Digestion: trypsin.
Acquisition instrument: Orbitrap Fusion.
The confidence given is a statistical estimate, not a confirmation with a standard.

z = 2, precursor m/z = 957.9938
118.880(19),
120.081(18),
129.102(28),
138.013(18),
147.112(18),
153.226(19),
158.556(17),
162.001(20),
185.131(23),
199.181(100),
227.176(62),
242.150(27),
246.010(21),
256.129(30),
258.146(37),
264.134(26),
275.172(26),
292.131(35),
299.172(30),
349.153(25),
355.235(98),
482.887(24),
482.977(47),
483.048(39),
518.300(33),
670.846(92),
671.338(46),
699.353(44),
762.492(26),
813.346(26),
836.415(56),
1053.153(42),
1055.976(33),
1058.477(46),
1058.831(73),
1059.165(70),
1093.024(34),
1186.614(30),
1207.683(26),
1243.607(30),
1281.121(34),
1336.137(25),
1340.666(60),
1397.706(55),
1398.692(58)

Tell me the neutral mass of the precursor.
The value is 1913.973 Da, the product of (m/z − 1.00728) and 2.

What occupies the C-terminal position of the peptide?
It is lysine (K).

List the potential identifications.
IIQYGPGPDETLEQVQK (0.99)

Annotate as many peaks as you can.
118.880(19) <none>,
120.081(18) <none>,
129.102(28) <y1-H2O>,
138.013(18) <none>,
147.112(18) <y1>,
153.226(19) <none>,
158.556(17) <none>,
162.001(20) <none>,
185.131(23) <none>,
199.181(100) <a2>,
227.176(62) <b2>,
242.150(27) <none>,
246.010(21) <none>,
256.129(30) <none>,
258.146(37) <y2-NH3>,
264.134(26) <none>,
275.172(26) <y2>,
292.131(35) <none>,
299.172(30) <none>,
349.153(25) <QYG internal>,
355.235(98) <b3>,
482.887(24) <none>,
482.977(47) <none>,
483.048(39) <none>,
518.300(33) <b4>,
670.846(92) <y12++>,
671.338(46) <none>,
699.353(44) <y13++>,
762.492(26) <none>,
813.346(26) <none>,
836.415(56) <none>,
1053.153(42) <none>,
1055.976(33) <none>,
1058.477(46) <none>,
1058.831(73) <none>,
1059.165(70) <none>,
1093.024(34) <none>,
1186.614(30) <y10>,
1207.683(26) <none>,
1243.607(30) <y11>,
1281.121(34) <none>,
1336.137(25) <none>,
1340.666(60) <y12>,
1397.706(55) <y13>,
1398.692(58) <none>

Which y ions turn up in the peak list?
y1, y2, y10, y11, y12 and y13.

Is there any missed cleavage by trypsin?
None present.

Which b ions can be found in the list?
b2, b3 and b4.